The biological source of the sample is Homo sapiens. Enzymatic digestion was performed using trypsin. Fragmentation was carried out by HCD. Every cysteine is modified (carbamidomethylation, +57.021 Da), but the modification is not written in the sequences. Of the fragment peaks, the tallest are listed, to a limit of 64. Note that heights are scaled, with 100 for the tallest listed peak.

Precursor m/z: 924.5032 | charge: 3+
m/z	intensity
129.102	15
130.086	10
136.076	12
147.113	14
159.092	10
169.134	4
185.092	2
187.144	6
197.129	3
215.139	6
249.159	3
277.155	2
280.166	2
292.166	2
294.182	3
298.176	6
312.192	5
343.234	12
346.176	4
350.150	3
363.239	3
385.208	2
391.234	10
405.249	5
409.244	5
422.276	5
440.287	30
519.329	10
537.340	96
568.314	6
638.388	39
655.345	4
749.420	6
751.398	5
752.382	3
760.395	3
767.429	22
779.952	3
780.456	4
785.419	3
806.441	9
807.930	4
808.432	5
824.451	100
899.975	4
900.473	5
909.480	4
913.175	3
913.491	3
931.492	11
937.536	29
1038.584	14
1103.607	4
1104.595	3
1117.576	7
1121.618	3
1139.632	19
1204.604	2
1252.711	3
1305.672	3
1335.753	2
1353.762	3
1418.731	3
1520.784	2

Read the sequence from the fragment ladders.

The precursor, m/z 924.5032 with charge state 3+, has neutral mass 2770.488 Da.

Start at 19.018 (water plus a proton) and follow the y series from the C-terminus:
y1 147.113: +128.095 = K
y3 343.234: +196.121 = maybe P + V; order not shown
y4 440.287: +97.053 = P
y5 537.340: +97.053 = P
y6 638.388: +101.048 = T
y7 767.429: +129.041 = E
y8 824.451: +57.022 = G
y9 937.536: +113.085 = L/I
y10 1038.584: +101.048 = T
y11 1139.632: +101.048 = T
y12 1252.711: +113.079 = L/I
y13 1353.762: +101.051 = T
Last y ion to MH+: 1417.73 = a gap, left open

b ladder (N-terminus first), start = proton (1.007):
b2 292.166: +291.159 = maybe K + Y; order not shown
b3 405.249: +113.083 = L/I
b4 568.314: +163.065 = Y
b5 655.345: +87.031 = S
b7 931.492: +276.147 = maybe L/I + Y; order not shown
b8 1117.576: +186.084 = W
b9 1204.604: +87.028 = S
b11 1418.731: +214.127 = maybe L/I + T; order not shown

Reading, N- to C-terminus: [gap 291.159]LYS[gap 276.147]WS[gap 214.127]TLTTLGETPP[gap 196.121]K (unresolved stretches are given as masses). Leu and Ile weigh the same, so both are written L.

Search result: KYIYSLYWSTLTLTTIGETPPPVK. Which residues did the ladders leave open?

291.159: KY, 291.158 by calculation
276.147: LY, 276.147 by calculation
214.127: TL, 214.132 by calculation
196.121: PV, 196.121 by calculation
Whole peptide: calculated 2770.483 Da, measured 2770.488.

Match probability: 99%
Identified fragments: y1-H2O (129.102); y1-NH3 (130.086); imm(Y) (136.076); y1 (147.113); imm(W) (159.092); internal PV-CO (169.134); internal TL-CO (187.144); internal PV (197.129); internal TL (215.139); internal YI-CO (249.159); internal YI (277.155); b2 (292.166); internal PPV (294.182); y3 (343.234); internal YW (350.150); internal PPPV (391.234); b3 (405.249); y4-H2O (422.276); y4 (440.287); y5 (537.340); b4 (568.314); y6 (638.388); b5 (655.345); y7-H2O (749.420); b6-NH3 (751.398); b12^2+ (760.395); y7 (767.429); y8-H2O (806.441); b13-H2O^2+ (807.930); b13-H2O^2+ 13C (808.432); y8 (824.451); b15-NH3^2+ (909.480); b7-H2O (913.491); b7 (931.492); y9 (937.536); y10 (1038.584); b8 (1117.576); y11-H2O (1121.618); y11 (1139.632); b9 (1204.604); y12 (1252.711); y13-H2O (1335.753); y13 (1353.762); b11 (1418.731)